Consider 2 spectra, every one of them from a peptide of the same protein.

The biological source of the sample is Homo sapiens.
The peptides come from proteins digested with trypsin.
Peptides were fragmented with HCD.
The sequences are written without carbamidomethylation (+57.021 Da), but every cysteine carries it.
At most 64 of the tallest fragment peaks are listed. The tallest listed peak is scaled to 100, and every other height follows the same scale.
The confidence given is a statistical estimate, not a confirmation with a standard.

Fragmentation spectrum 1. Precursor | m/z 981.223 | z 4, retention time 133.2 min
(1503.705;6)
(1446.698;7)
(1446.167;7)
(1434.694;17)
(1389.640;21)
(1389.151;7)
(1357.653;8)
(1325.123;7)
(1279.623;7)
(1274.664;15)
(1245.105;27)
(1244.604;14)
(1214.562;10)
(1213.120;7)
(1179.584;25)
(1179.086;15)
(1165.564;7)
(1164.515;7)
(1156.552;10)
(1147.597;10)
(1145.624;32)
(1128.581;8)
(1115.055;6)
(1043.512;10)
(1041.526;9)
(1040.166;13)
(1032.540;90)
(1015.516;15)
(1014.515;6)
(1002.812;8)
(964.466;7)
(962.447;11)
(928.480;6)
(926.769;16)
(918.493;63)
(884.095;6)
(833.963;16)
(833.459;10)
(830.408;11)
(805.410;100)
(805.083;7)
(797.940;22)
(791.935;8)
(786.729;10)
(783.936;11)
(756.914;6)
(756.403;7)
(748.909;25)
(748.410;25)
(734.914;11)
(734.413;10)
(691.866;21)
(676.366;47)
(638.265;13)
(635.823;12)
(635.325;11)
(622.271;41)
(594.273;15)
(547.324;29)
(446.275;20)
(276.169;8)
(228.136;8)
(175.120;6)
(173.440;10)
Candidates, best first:
1. [Gln->pyro-Glu]-QMELHPDKPPILLVAGKDDM[Oxidation]EMCELNLEETGLTR (good, 85%)
2. [Gln->pyro-Glu]-QMELHPDKPPILLVAGKDDMEM[Oxidation]CELNLEETGLTR (speculative, 15%)
Positional isomers that this scan does not fully resolve.
Peak annotations, taking the likeliest candidate: 175.120 = y1; 276.169 = y2; 446.275 = y4; 547.324 = y5; 676.366 = y6; 805.410 = y7; 918.493 = y8; 1032.540 = y9; 1145.624 = y10; 1274.664 = y11; 1434.694 = y12; 1164.515 = y20^2; 622.271 = b5; 962.447 = b8; 1156.552 = b10; 635.325 = b11^2; 691.866 = b12^2; 748.410 = b13^2; 797.940 = b14^2; 833.459 = b15^2; 1179.086 = b21^2; 1244.604 = b22^2; 1389.151 = b24^2; 1015.516 = y9-NH3; 594.273 = a5; 228.136 = internal LN; 635.823 = b11^2 13C; 748.909 = b13^2 13C; 833.963 = b15^2 13C; 1179.584 = b21^2 13C; 1245.105 = b22^2 13C

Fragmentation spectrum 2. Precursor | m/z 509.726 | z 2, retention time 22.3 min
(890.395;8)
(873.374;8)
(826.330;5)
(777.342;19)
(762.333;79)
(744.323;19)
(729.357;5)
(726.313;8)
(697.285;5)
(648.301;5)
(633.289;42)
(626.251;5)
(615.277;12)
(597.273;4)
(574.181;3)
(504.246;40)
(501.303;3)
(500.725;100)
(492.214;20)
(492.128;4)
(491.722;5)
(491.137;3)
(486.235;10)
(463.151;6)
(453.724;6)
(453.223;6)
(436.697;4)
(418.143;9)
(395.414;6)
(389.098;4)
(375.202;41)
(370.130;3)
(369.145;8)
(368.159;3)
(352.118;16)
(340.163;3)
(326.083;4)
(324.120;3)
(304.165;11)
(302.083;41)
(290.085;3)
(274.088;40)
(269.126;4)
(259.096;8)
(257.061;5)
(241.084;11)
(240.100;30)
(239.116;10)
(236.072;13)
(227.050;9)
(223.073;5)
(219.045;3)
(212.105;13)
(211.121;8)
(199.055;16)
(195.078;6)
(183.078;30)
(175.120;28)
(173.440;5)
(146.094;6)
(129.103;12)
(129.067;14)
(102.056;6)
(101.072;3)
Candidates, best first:
1. QQEEEAER (firm, 99%)
Peak annotations: 175.120 = y1; 304.165 = y2; 375.202 = y3; 504.246 = y4; 633.289 = y5; 762.333 = y6; 890.395 = y7; 486.235 = y4-H2O; 615.277 = y5-H2O; 744.323 = y6-H2O; 873.374 = y7-NH3; 436.697 = y7-H2O^2; 239.116 = b2-H2O; 240.100 = b2-NH3; 368.159 = b3-H2O; 369.145 = b3-NH3; 626.251 = b5-H2O; 697.285 = b6-H2O; 826.330 = b7-H2O; 101.072 = a1; 500.725 = prec-H2O^2; 241.084 = internal EE-H2O; 259.096 = internal EE; 102.056 = imm E

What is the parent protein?
Unconventional myosin-VI (MYO6, Q9UM54).

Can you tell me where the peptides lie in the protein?
QQEEEAER (918-925), QMELHPDKPPILLVAGKDDMEMCELNLEETGLTR (1214-1247).

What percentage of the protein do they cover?
In residues: 42 of 1294, or 3%.